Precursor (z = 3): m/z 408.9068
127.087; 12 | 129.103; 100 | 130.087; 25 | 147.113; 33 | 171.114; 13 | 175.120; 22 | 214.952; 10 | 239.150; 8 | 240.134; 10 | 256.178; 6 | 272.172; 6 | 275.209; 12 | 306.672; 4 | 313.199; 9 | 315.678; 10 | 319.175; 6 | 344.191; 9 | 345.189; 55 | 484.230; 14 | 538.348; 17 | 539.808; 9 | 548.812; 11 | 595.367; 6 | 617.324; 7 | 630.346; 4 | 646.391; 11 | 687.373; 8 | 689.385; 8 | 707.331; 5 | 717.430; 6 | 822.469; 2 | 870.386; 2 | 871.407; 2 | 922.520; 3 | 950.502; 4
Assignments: 147.11: y1 +K, 275.21: y2 +K, 630.35: y5 +PEE, 315.68: y5^2+, 687.37: y6 +G, 344.19: y6^2+, 256.18: b2 +VR, 313.20: b3 +G, 538.35: b5 +PK, 595.37: b6 +G, 950.50: b9 +PEE, 539.81: b10^2+ +K, 129.10: y1-H2O, 130.09: y1-NH3, 306.67: y5-H2O^2+, 239.15: b2-NH3, 922.52: a9
Peptide candidates:
  VRGPKGPEEKK, 0.99
PTMs: none | Chemical formula: C53H93N17O16 | Monoisotopic mass: 1223.6986 Da | Bond coverage: 6 of 10 | From protein: Heterogeneous nuclear ribonucleoprotein U (Hnrnpu, Q8VEK3) | Species: Mus musculus | Neutral mass: 1223.699 Da

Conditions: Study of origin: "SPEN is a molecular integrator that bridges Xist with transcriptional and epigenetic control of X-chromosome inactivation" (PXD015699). The sample was sourced from Mus musculus. Recorded for this sample: material: nuclear extract; extract: GFP-trap immunoprecipitate. Proteins were cut into peptides with trypsin. The instrument was Q Exactive HF-X, and the fragmentation method was HCD.